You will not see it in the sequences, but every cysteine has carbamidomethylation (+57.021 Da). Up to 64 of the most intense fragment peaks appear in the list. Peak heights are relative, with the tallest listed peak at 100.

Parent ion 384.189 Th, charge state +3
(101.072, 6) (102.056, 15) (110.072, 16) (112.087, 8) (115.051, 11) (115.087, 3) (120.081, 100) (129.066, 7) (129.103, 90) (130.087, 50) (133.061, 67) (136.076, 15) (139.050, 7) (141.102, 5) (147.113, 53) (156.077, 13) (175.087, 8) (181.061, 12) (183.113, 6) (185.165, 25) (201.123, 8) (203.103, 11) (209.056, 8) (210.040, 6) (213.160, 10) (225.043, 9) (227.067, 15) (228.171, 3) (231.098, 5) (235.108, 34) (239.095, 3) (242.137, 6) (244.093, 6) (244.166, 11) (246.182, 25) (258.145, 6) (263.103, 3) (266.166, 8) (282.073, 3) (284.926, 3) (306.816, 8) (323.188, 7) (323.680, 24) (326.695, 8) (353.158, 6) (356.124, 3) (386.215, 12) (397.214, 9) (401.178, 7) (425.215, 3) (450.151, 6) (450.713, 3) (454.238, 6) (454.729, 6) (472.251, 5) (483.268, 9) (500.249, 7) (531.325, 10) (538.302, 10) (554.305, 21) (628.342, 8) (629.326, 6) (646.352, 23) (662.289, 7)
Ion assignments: 120.08 is immonium F, 129.10 is y1-H2O, 147.11 is y1, 130.09 is y1-NH3, 246.18 is y2, 227.07 is b2-NH3, 102.06 is immonium E, 531.33 is y4, 266.17 is y4++, 628.34 is y5-NH3, 112.09 is immonium R-NH3, 323.19 is y5++, 101.07 is immonium Q, 244.09 is b2, 454.24 is y7++, 228.17 is y2-H2O
Possible peptides:
* DQDFNREVK	near certain
PTMs: none
Formula: C48H75N15O18
Theoretical neutral mass: 1149.5415 Da
Observed mass: 1149.545 Da

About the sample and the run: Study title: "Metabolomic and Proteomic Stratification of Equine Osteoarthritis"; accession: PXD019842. Material from Equus caballus was analysed. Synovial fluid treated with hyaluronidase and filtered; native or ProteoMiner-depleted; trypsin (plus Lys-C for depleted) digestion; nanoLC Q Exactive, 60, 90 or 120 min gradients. Recorded for this sample: material: synovial fluid; extract: ProteoMiner depleted. The protease here was trypsin. Mass spectrometer used: Q Exactive.